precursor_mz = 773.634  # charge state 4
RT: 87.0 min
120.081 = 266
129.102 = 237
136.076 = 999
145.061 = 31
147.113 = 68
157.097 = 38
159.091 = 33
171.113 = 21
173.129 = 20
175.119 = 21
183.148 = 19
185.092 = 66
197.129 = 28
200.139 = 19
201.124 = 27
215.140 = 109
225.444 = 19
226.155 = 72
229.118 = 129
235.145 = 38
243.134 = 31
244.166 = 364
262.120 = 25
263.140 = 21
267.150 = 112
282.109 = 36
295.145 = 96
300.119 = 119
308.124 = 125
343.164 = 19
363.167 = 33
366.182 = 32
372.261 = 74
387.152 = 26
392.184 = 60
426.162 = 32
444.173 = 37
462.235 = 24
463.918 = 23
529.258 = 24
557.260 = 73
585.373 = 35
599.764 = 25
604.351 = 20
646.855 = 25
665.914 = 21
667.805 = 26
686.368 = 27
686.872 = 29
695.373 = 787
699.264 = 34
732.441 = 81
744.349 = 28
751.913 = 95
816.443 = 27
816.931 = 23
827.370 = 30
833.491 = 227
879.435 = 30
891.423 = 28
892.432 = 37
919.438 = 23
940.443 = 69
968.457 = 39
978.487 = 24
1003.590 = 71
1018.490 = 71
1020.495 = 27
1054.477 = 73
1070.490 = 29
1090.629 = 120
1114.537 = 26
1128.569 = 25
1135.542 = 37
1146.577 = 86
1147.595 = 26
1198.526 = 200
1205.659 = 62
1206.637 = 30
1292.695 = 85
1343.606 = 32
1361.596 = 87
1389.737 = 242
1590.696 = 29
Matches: {"SGYFDEKLEEYVEIPSDSGITFNVKPK": "99%"}
Modified residues: none | Formula: C141H211N31O47 | Monoisotopic mass: 3090.5074 Da | Bond coverage: 20 of 26 | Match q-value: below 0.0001 | Source protein: phosphoglycerate mutase (2,3-diphosphoglycerate-independent) (LOC101248497, A0A3Q7H9K1) | Location: 374-400 | Protein's organism: Solanum lycopersicum | Order not shown by the fragments: S1-G2, F4-E6, G19-I20, N23-V24
Identified fragments:
m/z 136.076: Y immonium
m/z 695.373: y13++
m/z 244.166: y2
m/z 120.081: F immonium
m/z 1389.737: y13
m/z 129.102: y1-H2O
m/z 833.491: y7
m/z 1198.526: b10
m/z 229.118: int. VE
m/z 308.124: b3
m/z 1090.629: y10
m/z 300.119: int. PSD
m/z 215.140: int. IT
m/z 751.913: y14++
m/z 1361.596: b11
m/z 1292.695: y12
m/z 732.441: y6
m/z 372.261: y3
m/z 557.260: int. PSDSGI
m/z 226.155: y2-H2O
m/z 1003.590: y9
m/z 940.443: b8
m/z 147.113: y1
m/z 185.092: int. PS
m/z 1205.659: y11
m/z 392.184: int. EYV
m/z 235.145: int. YV-CO
m/z 157.097: int. PS-CO
m/z 444.173: int. PSDSG
m/z 282.109: int. PSD-H2O
m/z 585.373: y5
m/z 699.264: b6
m/z 363.167: int. TFN
m/z 145.061: b2
m/z 243.134: int. LE
m/z 827.370: b7
m/z 686.872: y13-H2O++ 13C
m/z 891.423: b15-H2O++
m/z 197.129: int. IT-H2O
m/z 686.368: y13-H2O++
m/z 816.443: y15++
m/z 201.124: int. VE-CO
m/z 387.152: int. PSDS
m/z 262.120: int. FN
m/z 599.764: b10++
m/z 646.855: y12++
m/z 462.235: int. TFNV
m/z 463.918: y13+++
m/z 263.140: int. YV
m/z 171.113: int. GI

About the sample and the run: The material is from Solanum lycopersicum. Experimental condition: strain: Micro-Tom; material: stamens from 10 mm floral buds. The enzyme used for digestion was trypsin. Data acquired on Q Exactive.